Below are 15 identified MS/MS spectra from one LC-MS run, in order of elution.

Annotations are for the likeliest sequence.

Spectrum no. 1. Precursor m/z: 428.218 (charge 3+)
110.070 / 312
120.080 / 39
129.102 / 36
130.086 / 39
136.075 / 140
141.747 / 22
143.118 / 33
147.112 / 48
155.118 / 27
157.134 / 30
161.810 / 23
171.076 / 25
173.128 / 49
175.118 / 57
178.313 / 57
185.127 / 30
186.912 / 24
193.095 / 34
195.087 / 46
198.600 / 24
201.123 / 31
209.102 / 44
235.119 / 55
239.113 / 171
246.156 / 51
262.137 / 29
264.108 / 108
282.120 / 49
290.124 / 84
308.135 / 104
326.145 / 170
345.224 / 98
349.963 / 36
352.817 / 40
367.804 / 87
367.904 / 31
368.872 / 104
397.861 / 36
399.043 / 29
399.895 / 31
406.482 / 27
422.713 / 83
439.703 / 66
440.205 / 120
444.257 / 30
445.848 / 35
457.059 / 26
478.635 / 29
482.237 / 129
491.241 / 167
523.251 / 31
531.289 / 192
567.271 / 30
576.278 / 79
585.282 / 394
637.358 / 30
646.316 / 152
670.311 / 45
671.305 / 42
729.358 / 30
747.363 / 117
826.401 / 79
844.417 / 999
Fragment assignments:
  175.118 y1
  246.156 y2
  345.224 y3
  531.289 y5
  646.316 y6
  747.363 y7
  844.417 y8
  422.713 y8++
  491.241 y9++
  585.282 y11++
  201.123 b2
  729.358 y7-H2O
  826.401 y8-H2O
  482.237 y9-H2O++
  576.278 y11-H2O++
  173.128 a2
  235.119 int HP
  239.113 int TH
  308.135 int STH-H2O
  326.145 int STH
  110.070 imm H
Best candidate: LSTHPTDGEVAR
Probability: 0.99

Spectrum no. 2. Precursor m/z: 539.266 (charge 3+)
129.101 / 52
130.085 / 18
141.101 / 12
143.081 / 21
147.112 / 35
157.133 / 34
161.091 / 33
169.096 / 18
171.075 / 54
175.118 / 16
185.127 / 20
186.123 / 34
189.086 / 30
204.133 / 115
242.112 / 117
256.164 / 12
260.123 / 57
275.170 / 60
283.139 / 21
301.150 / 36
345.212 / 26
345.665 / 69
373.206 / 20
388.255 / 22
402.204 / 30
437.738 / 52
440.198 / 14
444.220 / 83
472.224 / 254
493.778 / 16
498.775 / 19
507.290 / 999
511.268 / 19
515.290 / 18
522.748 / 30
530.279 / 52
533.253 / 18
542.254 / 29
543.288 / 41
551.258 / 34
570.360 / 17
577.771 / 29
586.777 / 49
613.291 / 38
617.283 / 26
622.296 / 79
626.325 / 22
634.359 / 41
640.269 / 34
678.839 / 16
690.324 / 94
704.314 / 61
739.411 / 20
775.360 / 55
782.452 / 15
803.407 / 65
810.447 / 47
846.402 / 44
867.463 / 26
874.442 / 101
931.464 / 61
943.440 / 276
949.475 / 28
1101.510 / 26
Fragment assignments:
  175.118 y1
  617.283 y5
  704.314 y6
  943.440 y9
  472.224 y9++
  522.748 y10++
  1101.510 y11
  551.258 y11++
  586.777 y12++
  622.296 y13++
  678.839 y14++
  189.086 b2
  260.123 b3
  373.206 b4
  542.254 y11-H2O++
  577.771 y12-H2O++
  613.291 y13-H2O++
  171.075 b2-H2O
  242.112 b3-H2O
  161.091 a2
  345.212 a4
  256.164 int AIA
  301.150 int AAGT
Best candidate: TSAIAAGTPAASSSHMR
Probability: 0.99

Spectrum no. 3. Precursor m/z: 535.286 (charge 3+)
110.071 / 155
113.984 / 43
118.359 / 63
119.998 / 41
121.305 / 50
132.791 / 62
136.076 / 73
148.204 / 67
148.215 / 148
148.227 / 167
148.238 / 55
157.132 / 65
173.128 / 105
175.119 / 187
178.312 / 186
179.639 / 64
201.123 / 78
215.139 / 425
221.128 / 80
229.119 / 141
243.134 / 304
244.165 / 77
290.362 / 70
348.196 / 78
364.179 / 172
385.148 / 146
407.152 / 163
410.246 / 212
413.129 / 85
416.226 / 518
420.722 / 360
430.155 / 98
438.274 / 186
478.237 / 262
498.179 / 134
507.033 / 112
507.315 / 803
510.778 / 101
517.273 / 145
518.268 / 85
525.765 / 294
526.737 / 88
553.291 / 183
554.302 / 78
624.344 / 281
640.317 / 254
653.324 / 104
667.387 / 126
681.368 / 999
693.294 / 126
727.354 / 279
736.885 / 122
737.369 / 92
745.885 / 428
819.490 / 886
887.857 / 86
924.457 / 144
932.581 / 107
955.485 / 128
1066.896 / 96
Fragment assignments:
  244.165 y2
  438.274 y4
  819.490 y7
  410.246 y7++
  932.581 y8
  624.344 y11++
  681.368 y12++
  745.885 y13++
  243.134 b2
  736.885 y13-H2O++
  737.369 y13-NH3++
  215.139 a2
  430.155 int ENGE
Best candidate: LENGEELPQRPPPK
Probability: 0.99

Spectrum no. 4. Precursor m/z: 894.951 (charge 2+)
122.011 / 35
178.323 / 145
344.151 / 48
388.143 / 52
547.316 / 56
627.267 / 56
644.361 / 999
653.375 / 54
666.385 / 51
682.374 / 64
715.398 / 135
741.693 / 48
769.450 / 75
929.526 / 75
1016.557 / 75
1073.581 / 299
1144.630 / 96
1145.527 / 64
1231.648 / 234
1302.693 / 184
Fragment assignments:
  547.316 y5
  644.361 y6
  715.398 y7
  929.526 y9
  1016.557 y10
  1073.581 y11
  1144.630 y12
  1231.648 y13
  1302.693 y14
  1145.527 b14
  627.267 b8-H2O
Best candidate: VDGSGAASAGSTLAPPTTTK
Probability: 0.90

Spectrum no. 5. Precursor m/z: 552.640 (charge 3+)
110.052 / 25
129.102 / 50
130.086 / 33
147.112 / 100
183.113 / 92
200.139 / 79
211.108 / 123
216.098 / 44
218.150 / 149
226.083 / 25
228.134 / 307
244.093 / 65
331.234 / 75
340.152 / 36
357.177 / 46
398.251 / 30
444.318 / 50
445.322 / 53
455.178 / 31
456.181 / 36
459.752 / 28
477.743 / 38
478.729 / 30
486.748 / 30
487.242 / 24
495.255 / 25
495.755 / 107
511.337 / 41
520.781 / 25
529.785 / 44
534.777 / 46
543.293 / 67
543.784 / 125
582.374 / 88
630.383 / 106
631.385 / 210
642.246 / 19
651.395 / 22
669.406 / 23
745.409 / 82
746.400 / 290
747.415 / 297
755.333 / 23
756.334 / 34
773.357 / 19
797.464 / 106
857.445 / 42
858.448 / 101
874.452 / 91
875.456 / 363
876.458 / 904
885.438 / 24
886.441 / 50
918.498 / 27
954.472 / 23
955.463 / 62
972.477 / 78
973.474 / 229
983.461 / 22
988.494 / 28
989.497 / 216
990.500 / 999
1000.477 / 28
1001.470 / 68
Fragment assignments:
  147.112 y1
  398.251 b3
  511.337 b4
  582.374 b5
  669.406 b6
  797.464 b7
  129.102 y1-H2O
  130.086 y1-NH3
  651.395 b6-H2O
  746.400 b13-H2O++
Best candidate: RQLLASQIDEQQVK
Probability: 0.90
Probably co-isolated: INEDGELLAK (2+, m/z 551.29): y2 218.150, b2 228.134, y3 331.234, b3 357.177, y4 444.318, y6 630.383, y7 745.409, y8 874.452, y9 988.494

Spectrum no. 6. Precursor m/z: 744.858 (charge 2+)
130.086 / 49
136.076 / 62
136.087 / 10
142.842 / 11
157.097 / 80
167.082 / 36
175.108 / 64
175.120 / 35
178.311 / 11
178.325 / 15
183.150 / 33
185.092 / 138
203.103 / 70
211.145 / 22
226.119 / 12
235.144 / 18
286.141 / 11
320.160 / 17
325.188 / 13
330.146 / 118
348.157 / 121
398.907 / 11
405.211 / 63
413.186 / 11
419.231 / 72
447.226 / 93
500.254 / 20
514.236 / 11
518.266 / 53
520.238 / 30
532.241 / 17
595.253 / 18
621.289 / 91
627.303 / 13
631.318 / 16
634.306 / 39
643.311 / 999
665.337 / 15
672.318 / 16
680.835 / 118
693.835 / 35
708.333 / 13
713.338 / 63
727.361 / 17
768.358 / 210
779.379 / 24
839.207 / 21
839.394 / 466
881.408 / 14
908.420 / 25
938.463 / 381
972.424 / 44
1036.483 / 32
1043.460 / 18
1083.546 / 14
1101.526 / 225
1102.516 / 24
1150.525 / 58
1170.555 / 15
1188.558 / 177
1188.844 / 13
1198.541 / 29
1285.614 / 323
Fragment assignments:
  175.120 y1
  595.253 y5
  708.333 y6
  779.379 y7
  908.420 y8
  1036.483 y9
  1150.525 y10
  680.835 y12++
  226.119 b3
  672.318 y12-NH3++
Best candidate: GAPLNQEALSDSMR
Probability: 0.90

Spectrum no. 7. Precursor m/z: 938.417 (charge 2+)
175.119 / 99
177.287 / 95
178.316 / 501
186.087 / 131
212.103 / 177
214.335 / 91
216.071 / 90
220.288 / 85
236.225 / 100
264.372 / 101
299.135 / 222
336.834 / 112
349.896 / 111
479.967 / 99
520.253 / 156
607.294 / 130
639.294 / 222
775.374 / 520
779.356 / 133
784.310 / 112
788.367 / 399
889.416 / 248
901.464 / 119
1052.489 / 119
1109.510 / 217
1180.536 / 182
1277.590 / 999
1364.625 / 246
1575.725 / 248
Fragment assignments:
  175.119 y1
  520.253 y4
  607.294 y5
  775.374 y7
  889.416 y8
  1052.489 y9
  1109.510 y10
  1180.536 y11
  1277.590 y12
  639.294 y12++
  1364.625 y13
  1575.725 y15
  788.367 y15++
  186.087 b2
  779.356 y15-H2O++
  212.103 int PN
  299.135 int PNS
Best candidate: NADPNSPAGYNPASMVDR
Probability: 0.99

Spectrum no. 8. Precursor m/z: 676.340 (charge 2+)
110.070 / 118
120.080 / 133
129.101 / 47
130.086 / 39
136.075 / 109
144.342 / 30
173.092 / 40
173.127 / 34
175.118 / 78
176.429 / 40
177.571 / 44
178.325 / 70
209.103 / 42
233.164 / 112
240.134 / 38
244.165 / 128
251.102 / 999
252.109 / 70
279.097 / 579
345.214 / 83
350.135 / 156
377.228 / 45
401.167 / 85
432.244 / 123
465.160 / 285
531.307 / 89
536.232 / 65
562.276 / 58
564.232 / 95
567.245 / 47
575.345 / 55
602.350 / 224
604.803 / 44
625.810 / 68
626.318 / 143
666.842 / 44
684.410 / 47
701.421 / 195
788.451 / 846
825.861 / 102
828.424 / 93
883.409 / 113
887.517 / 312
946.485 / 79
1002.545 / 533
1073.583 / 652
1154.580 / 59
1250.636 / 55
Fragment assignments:
  244.165 y2
  345.214 y3
  432.244 y4
  602.350 y6
  701.421 y7
  788.451 y8
  887.517 y9
  1002.545 y10
  1073.583 y11
  279.097 b2
  350.135 b3
  465.160 b4
  564.232 b5
  129.101 y1-H2O
  130.086 y1-NH3
  251.102 a2
  536.232 a5
  136.075 imm Y
Best candidate: DYADVSVAVSTPK
Probability: 0.99

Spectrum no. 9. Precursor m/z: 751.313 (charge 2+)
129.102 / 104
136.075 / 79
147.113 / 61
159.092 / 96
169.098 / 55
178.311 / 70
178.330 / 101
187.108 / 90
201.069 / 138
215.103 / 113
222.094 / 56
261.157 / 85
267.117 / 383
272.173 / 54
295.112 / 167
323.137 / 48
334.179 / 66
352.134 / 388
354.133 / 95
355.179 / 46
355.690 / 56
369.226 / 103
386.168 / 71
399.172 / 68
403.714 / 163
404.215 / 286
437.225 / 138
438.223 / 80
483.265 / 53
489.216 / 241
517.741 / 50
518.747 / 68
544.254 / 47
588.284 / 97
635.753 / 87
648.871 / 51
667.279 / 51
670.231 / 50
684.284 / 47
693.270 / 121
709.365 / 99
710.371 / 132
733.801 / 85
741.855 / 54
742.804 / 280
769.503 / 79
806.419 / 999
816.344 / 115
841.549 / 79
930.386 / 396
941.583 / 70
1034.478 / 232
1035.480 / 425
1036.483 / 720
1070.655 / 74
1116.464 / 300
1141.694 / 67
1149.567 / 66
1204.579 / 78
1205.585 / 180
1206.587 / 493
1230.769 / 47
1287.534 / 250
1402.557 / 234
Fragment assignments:
  147.113 y1
  261.157 y2
  489.216 y3
  588.284 y4
  816.344 y5
  930.386 y6
  1116.464 y7
  1287.534 y9
  1402.557 y10
  215.103 b2
  386.168 b4
  129.102 y1-H2O
  635.753 y9-NH3++
  693.270 y10-NH3++
  187.108 a2
  742.804 precursor-NH3++
  670.231 int NC[Nethylmaleimide]VC[Nethylmaleimide]
  159.092 imm W
Best candidate: VDGNWNC[Nethylmaleimide]VC[Nethylmaleimide]NK
Probability: 0.99

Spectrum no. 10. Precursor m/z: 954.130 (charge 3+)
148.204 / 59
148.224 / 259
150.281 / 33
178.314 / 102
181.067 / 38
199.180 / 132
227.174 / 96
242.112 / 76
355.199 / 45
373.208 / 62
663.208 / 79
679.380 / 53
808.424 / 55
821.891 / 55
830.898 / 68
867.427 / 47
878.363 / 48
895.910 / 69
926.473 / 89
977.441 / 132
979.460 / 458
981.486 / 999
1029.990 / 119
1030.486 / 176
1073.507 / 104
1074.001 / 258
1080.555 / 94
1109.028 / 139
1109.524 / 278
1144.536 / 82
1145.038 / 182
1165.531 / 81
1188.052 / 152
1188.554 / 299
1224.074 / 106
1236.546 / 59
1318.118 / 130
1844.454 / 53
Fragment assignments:
  981.486 y8
  1080.555 y9
  979.460 y18++
  1029.990 y19++
  1073.507 y20++
  1109.028 y21++
  1144.536 y22++
  1188.052 y23++
  227.174 b2
  199.180 a2
  373.208 int LSTA
  1030.486 y19++ M+1
  1074.001 y20++ M+1
  1109.524 y21++ M+1
  1145.038 y22++ M+1
  1188.554 y23++ M+1
Best candidate: LLSTASAASTPAGPSSDEHVPPLSC[Nethylmaleimide]PSR
Probability: 0.90

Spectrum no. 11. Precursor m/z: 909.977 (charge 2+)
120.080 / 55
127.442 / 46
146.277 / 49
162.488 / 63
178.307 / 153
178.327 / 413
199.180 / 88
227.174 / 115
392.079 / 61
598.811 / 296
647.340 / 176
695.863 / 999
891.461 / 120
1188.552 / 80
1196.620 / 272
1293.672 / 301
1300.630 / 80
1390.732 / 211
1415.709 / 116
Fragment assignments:
  1196.620 y11
  598.811 y11++
  1293.672 y12
  647.340 y12++
  1390.732 y13
  695.863 y13++
  227.174 b2
  199.180 a2
Best candidate: LLSDPPPPLGEEEQGLK
Probability: 0.90

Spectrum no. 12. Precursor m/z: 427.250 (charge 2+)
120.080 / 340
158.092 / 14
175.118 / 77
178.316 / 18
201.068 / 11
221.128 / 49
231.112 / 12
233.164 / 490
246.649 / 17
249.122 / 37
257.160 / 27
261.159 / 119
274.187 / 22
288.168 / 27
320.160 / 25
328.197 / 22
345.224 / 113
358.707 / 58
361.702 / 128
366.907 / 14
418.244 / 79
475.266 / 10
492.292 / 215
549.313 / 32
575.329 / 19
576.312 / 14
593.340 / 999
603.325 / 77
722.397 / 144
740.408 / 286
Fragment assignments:
  175.118 y1
  274.187 y2
  345.224 y3
  492.292 y4
  246.649 y4++
  593.340 y5
  740.408 y6
  261.159 b2
  158.092 y1-NH3
  257.160 y2-NH3
  328.197 y3-NH3
  475.266 y4-NH3
  575.329 y5-H2O
  576.312 y5-NH3
  288.168 y5-H2O++
  722.397 y6-H2O
  361.702 y6-H2O++
  233.164 a2
  418.244 precursor-H2O++
  221.128 int FT-CO
  231.112 int FT-H2O
  249.122 int FT
  320.160 int TFA
  120.080 imm F
Best candidate: LFTFAVR
Probability: 0.99

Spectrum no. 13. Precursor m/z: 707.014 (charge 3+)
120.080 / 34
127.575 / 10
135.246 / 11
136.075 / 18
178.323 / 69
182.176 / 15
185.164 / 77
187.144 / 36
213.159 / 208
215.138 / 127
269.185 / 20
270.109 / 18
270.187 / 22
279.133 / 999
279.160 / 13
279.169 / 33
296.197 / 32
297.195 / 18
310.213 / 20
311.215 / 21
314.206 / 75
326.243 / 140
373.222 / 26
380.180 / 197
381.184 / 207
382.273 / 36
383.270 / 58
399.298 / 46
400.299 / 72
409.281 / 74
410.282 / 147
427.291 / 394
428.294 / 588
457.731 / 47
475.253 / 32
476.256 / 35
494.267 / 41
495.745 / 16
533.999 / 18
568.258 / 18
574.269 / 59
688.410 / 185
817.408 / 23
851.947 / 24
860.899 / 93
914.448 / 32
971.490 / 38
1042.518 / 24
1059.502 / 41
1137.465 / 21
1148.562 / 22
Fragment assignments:
  817.408 y7
  914.448 y8
  457.731 y8++
  971.490 y9
  1042.518 y10
  851.947 y16++
  1148.562 b11
  1059.502 b10-H2O
Best candidate: EGDDPLHISIAGPDQAQIDK
Probability: 0.90

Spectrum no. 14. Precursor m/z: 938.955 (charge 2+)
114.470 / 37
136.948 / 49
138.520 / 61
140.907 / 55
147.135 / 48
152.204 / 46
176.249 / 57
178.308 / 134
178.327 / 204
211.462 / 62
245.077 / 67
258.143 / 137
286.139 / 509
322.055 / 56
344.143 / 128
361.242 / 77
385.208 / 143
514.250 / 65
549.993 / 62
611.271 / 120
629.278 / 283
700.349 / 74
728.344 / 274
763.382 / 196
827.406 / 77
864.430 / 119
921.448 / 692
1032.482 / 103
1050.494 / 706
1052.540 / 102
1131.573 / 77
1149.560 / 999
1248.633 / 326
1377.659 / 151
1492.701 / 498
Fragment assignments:
  361.242 y3
  763.382 y7
  864.430 y8
  921.448 y9
  1050.494 y10
  1149.560 y11
  1248.633 y12
  1377.659 y13
  1492.701 y14
  286.139 b3
  385.208 b4
  629.278 b6
  728.344 b7
  827.406 b8
  1032.482 y10-H2O
  611.271 b6-H2O
  258.143 a3
  700.349 a7
  245.077 int DE
  344.143 int VDE
Best candidate: DGLVDEVVEGTGSEETIK
Probability: 0.99

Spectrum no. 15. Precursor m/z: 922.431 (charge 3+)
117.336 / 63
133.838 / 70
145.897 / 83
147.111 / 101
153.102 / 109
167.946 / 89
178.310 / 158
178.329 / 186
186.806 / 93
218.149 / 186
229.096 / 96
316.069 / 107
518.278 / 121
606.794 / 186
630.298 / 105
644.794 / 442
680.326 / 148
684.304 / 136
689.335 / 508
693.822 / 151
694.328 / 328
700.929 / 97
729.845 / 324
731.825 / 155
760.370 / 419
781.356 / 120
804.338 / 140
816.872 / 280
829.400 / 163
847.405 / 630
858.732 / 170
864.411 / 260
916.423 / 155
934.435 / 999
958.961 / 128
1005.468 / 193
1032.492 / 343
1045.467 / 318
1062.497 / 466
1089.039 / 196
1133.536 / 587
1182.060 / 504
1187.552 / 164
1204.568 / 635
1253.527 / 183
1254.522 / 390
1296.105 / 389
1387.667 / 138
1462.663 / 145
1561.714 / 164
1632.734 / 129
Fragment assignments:
  147.111 y1
  218.149 y2
  518.278 y4
  689.335 y6
  760.370 y7
  847.405 y8
  934.435 y9
  1062.497 y10
  1133.536 y11
  1204.568 y12
  958.961 y18++
  1032.492 y19++
  1089.039 y20++
  1182.060 y22++
  1296.105 y24++
  864.411 y24+++
  1005.468 b9
  1462.663 b13
  731.825 b13++
  1561.714 b14
  781.356 b14++
  1632.734 b15
  816.872 b15++
  916.423 b17++
  829.400 y8-H2O
  1045.467 y10-NH3
  1187.552 y12-NH3
  684.304 b7-H2O
Best candidate: SSPMGELFRPDNMVAAQSSAGNNWAK
Probability: 0.99

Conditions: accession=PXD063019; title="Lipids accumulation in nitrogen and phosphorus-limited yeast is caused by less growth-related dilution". Species in the dataset: Yarrowia lipolytica and Rhodotorula toruloides. Sample details: strain: IFO0880; material: cells; method: label-free data-dependent acquisition, Orbitrap Fusion Lumos. Enzyme: trypsin. Precursors were fragmented using HCD.